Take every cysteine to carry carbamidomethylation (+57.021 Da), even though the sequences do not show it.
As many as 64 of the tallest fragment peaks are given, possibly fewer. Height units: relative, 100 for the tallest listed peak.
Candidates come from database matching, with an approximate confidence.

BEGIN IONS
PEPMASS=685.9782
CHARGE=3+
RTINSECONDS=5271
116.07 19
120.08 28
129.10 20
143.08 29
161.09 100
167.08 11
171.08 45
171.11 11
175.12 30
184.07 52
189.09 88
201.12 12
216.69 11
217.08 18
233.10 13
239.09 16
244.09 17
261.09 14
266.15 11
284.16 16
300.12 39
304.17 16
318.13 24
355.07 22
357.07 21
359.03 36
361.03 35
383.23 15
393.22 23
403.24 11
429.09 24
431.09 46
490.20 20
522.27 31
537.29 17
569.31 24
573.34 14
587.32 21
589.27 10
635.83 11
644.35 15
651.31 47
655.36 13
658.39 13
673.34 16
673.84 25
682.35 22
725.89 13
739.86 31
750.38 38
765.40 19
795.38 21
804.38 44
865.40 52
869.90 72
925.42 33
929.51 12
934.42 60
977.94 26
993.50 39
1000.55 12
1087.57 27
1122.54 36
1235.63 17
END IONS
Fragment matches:
mz,ion
120.08,imm. F
161.09,a2
171.08,b2-H2O
175.12,y1
189.09,b2
217.08,int. SE
233.10,int. EM-CO
244.09,int. DQ
261.09,int. EM
300.12,b3-H2O
318.13,b3
393.22,y3
522.27,y4
651.31,y5
673.34,y11-H2O²⁺
673.84,y11-NH3²⁺
682.35,y11²⁺
739.86,y12²⁺
750.38,y6
795.38,y13-H2O²⁺
804.38,y13²⁺
865.40,y7
869.90,y14²⁺
925.42,y15-H2O²⁺
934.42,y15²⁺
977.94,y16²⁺
993.50,y8
1122.54,y9
1235.63,y10
Peptide call: TSEMEDQLEKDVEEFAR, 99%
Elemental formula: C85H134N22O35S
Monoisotopic mass: 2054.9103 Da
Error: +1.2 ppm
Backbone bonds with an ion: 15 of 16
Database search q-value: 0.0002
Residues the ladder does not order: F15-A16
Apparently also in the isolation window: GLISADQLGDLLR (2+, m/z 685.88): b2 171.11, y5 573.34, y8 929.51, y9 1000.55, y10 1087.57

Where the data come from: The sample was taken from Phaffia rhodozyma. Proteolysis was carried out with trypsin. Fragmentation by HCD; spectra measured on Q Exactive HF-X.